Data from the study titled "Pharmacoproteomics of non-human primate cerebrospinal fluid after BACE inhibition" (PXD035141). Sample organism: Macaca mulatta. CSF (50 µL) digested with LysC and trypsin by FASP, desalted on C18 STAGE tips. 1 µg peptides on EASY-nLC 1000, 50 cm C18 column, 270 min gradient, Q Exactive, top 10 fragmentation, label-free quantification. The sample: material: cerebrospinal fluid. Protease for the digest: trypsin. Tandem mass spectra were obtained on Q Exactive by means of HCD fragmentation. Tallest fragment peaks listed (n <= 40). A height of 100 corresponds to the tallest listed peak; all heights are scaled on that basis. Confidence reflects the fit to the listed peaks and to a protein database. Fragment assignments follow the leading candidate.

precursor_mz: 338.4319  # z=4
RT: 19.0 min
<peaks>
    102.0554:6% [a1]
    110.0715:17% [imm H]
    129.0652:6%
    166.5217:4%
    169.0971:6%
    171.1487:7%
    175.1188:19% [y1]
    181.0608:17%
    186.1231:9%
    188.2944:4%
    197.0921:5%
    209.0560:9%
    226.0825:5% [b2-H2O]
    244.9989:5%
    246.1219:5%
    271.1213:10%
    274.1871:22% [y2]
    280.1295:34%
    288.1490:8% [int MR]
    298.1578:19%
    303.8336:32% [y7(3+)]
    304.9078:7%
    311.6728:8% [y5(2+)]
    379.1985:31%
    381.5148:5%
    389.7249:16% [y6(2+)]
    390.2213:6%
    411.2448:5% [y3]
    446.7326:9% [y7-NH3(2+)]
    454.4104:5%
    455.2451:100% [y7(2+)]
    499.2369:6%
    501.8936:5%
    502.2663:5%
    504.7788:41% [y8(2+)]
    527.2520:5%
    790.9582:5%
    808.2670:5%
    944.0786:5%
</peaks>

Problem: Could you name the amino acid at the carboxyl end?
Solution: Arginine [R].

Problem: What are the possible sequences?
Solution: ENVVMRPNHVR
Est. probability: 99%

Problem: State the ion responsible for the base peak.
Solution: The ion at m/z 455.2451 is y7(2+), corresponding to the last 7 residues (MRPNHVR), charge 2+.

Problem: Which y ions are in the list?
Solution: y1, y2, y3, y5, y6, y7 and y8.